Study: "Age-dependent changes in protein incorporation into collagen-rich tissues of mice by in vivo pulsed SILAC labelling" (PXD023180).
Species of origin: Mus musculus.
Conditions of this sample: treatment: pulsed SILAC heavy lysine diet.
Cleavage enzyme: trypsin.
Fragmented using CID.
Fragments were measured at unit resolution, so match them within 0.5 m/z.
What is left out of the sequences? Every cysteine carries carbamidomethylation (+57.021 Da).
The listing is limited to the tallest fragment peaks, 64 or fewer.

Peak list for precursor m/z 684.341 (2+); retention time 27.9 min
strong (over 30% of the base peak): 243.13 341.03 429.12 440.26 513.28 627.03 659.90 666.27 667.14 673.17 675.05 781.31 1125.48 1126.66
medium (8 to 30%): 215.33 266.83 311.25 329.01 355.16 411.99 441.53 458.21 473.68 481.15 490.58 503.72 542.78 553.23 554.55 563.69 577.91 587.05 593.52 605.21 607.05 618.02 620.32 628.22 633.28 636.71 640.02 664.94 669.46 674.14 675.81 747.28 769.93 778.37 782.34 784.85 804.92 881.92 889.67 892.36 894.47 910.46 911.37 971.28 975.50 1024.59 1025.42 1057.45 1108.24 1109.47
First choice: IETNENNLESAK(+6)
Match probability: 99%
Chemical formula: C49[13C]6H92N16O24; Calculated mass: 1366.6672 Da; Matched intensity: 34%; Source protein: Cytoskeleton-associated protein 4 (Ckap4, Q8BMK4)
Labelled peaks: {"a2": 215.33, "b2": 243.13, "y3": 311.25, "y4": 440.26, "b4": 458.21, "y5": 553.23, "precursor-H2O++": 675.05, "y7": 781.31, "y7 iso1": 782.34, "y8": 910.46, "b8-NH3": 911.37, "y9": 1024.59, "y9 iso1": 1025.42, "b9": 1057.45, "y10": 1125.48, "y10 iso1": 1126.66}